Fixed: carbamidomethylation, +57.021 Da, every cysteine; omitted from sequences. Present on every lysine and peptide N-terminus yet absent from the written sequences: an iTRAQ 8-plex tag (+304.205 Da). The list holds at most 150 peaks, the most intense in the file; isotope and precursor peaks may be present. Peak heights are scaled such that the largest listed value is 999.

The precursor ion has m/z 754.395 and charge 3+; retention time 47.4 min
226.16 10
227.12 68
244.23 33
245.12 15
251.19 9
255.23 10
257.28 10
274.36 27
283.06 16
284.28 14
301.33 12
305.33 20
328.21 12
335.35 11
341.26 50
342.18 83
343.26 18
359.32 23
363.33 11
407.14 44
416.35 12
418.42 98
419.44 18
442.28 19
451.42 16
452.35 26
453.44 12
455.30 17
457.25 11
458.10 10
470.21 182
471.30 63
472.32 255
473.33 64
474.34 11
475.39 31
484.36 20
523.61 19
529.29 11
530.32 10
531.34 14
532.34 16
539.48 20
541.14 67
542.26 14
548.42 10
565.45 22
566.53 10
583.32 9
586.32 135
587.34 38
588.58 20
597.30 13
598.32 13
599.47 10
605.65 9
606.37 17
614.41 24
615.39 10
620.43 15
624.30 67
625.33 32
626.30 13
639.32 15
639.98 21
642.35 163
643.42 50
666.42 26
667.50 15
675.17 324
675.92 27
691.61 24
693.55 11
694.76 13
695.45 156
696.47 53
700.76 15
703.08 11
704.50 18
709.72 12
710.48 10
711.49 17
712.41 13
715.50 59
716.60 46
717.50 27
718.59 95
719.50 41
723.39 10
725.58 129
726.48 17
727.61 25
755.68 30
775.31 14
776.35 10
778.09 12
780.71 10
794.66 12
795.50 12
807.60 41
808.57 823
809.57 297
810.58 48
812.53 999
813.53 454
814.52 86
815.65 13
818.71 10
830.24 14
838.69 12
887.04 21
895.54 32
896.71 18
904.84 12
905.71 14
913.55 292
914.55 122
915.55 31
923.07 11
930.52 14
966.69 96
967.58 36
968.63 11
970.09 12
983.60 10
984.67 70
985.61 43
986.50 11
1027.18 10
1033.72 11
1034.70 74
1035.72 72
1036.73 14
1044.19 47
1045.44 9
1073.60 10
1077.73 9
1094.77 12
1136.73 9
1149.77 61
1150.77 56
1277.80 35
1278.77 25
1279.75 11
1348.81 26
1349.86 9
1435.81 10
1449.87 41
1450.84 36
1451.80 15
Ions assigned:
274.36,y2
472.32,y4
586.32,y5
715.50,y6
812.53,y7
913.55,y8
984.67,y9
614.41,y11++
727.61,y13++
418.42,b1
475.39,b2
695.45,b4
808.57,b5
1034.70,b7
1149.77,b8
1277.80,b9
1348.81,b10
675.17,b10++
1449.87,b11
725.58,b11++
1044.19,b17++
718.59,y13-H2O++
419.44,b1 M+1
473.33,y4 M+1
587.34,y5 M+1
696.47,b4 M+1
809.57,b5 M+1
813.53,y7 M+1
914.55,y8 M+1
1278.77,b9 M+1
1349.86,b10 M+1
1450.84,b11 M+1
Top candidate: LGGYLPEDQATPENPTVR (0.99)
Mods: only the fixed ones
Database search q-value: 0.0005
Protein: DnaJ heat shock protein family (Hsp40) member C13 (Dnajc13, A0A8I6AFJ7)
Position in protein: 1597-1614
Residues whose order the peaks leave open: G3-Y4, P6-E7, P15-T16

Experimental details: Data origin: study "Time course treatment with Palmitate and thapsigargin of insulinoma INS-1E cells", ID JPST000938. The sample originates from Rattus rattus. Conditions of this sample: material: INS-1E insulinoma cells; strain: INS-1E. Protease for the digest: trypsin. Which instrument and fragmentation? LTQ Orbitrap Velos and CID. Fragments were measured at unit resolution, so match them within 0.5 m/z.